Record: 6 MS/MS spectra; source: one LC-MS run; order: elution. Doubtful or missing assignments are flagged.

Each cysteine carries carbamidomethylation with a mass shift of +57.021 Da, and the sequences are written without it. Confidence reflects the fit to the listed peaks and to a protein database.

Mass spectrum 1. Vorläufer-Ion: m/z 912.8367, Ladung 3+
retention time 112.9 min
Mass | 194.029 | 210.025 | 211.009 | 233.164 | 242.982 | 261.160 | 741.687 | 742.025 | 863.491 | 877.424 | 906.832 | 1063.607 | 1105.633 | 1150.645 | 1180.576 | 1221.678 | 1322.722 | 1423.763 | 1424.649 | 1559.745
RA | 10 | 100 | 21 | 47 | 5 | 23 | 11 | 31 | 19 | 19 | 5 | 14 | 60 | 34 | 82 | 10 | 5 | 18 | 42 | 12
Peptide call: FLEENAKKPGVVTTASGLQYEVVKK picked at isotope +1
Est. probability: 90%
Intensity explained: 27%
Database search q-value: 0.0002
Species: Pseudomonas putida
Residues whose order the peaks leave open: F1-L2, E3-V12, G17-K25
Marked peaks: y9 = 1063.607 | y10 = 1150.645 | y11 = 1221.678 | y12 = 1322.722 | y13 = 1423.763 | b2 = 261.160 | a2 = 233.164 | p-NH3+++ = 906.832

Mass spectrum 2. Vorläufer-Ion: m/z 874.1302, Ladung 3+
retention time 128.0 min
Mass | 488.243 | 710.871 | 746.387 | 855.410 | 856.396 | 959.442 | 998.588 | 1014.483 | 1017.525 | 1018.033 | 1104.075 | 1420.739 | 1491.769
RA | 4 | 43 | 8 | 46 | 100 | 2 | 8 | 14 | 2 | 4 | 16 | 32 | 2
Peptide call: LTNGTVGAGMIIAPPVLPHGSTGHHGK picked at isotope +1
Est. probability: 45%
Lower-ranked matches: LTN(+0.98)GTVGAGMIIAPPVLPHGSTGHHGK (prob. 10%)
The extra dalton could be deamidation or an isotope peak.
Marked peaks (best match): y10 = 1014.483 | y14 = 1420.739 | y14++ = 710.871 | y15 = 1491.769 | y15++ = 746.387 | y21++ = 1017.525 | y21++ iso1 = 1018.033

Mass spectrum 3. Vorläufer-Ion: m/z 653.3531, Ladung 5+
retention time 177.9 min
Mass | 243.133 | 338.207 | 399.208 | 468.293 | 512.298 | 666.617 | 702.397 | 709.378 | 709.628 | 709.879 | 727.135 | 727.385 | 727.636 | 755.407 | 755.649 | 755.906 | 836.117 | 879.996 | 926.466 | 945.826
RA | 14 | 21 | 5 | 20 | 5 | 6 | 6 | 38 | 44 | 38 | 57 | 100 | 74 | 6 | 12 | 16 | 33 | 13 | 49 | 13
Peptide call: EIIAGN(+0.98)GVGPNKDHVLLKLDHLGEEVLHSR picked at isotope +2
Est. probability: 50%
Lower-ranked matches: EIIAGNGVGPN(+0.98)KDHVLLKLDHLGEEVLHSR picked at isotope +2 (prob. 10%)
Marked peaks (best match): y3 = 399.208 | y4 = 512.298 | y8 = 926.466 | y15++ = 879.996 | y22+++ = 836.117 | b2 = 243.133 | b3-H2O = 338.207

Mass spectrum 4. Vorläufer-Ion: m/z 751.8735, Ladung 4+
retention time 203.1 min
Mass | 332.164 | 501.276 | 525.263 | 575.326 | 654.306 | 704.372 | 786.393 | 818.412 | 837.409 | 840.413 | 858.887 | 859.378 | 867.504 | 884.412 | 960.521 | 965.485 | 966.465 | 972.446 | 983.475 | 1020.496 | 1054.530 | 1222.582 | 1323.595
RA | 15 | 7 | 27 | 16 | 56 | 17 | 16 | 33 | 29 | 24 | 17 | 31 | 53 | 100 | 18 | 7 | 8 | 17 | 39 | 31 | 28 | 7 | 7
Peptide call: GRYVVENFQETPSVGDGLAVMVESYQK picked at isotope +2
Est. probability: 90%
Intensity explained: 60%
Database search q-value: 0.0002
Species: Pseudomonas putida
Residues whose order the peaks leave open: G1-V5, Q9-E10, P12-L18, M21-V22, S24-K27
Marked peaks: y4 = 525.263 | y5 = 654.306 | y7 = 884.412 | y8 = 983.475 | y9 = 1054.530 | y16++ = 840.413 | b5 = 575.326 | b6 = 704.372 | b7 = 818.412 | b8 = 965.485 | b10 = 1222.582 | y8-NH3 = 966.465

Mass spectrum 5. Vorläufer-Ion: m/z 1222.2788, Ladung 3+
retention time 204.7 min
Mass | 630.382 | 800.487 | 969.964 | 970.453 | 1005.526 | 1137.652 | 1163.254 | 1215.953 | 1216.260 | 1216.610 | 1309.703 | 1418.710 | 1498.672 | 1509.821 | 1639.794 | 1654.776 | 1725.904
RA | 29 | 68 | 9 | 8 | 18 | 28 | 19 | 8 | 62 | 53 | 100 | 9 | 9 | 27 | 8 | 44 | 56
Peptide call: ITASRPLEFCCYGVGQVSESIGDSHIGILEQLK picked at isotope +1
Est. probability: 90%
Intensity explained: 82%
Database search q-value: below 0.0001
Species: Pseudomonas putida
Residues whose order the peaks leave open: I1-Y12, G13-V14, G15-V17, S18-E19, S20-I21, G22-D23, S24-I26, G27-I28, L29-K33
Marked peaks: y5 = 630.382 | y7 = 800.487 | y10 = 1137.652 | y12 = 1309.703 | y14 = 1509.821 | y16 = 1725.904 | y19++ = 1005.526 | b12 = 1498.672 | b14 = 1654.776 | b17++ = 969.964 | p-H2O+++ = 1215.953 | p-NH3+++ = 1216.260

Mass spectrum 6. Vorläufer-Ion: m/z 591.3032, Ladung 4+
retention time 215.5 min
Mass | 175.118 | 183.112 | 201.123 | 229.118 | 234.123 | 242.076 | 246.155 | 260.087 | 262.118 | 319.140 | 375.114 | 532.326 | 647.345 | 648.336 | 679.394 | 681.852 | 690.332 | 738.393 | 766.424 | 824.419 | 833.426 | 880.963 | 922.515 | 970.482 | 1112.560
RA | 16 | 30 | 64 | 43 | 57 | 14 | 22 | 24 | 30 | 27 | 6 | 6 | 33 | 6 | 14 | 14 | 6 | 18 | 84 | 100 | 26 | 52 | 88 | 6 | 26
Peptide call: LDGSDLLGDLHLAAHWTNSGIR picked at isotope +1
Est. probability: 90%
Intensity explained: 54%
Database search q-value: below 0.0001
Species: Pseudomonas putida
Residues whose order the peaks leave open: L1-D2, G3-L6, G8-D9, H11-L12, T17-I21
Marked peaks: y1 = 175.118 | y6 = 647.345 | y7 = 833.426 | y8 = 970.482 | y10 = 1112.560 | y12++ = 681.852 | y13++ = 738.393 | y15++ = 824.419 | y16++ = 880.963 | b2 = 229.118 | a2 = 201.123 | int. DGS-H2O = 242.076 | int. DGS = 260.087 | int. DGSD = 375.114

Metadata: Sample: Pseudomonas putida KT2440. Sample details: strain: PaW85 (KT2440 isogenic); material: whole cells; genotype: rluA deletion; medium: M9 glucose + casamino acids; time: mid-log phase. The proteins underwent trypsin digestion. Data acquired on LTQ Orbitrap XL.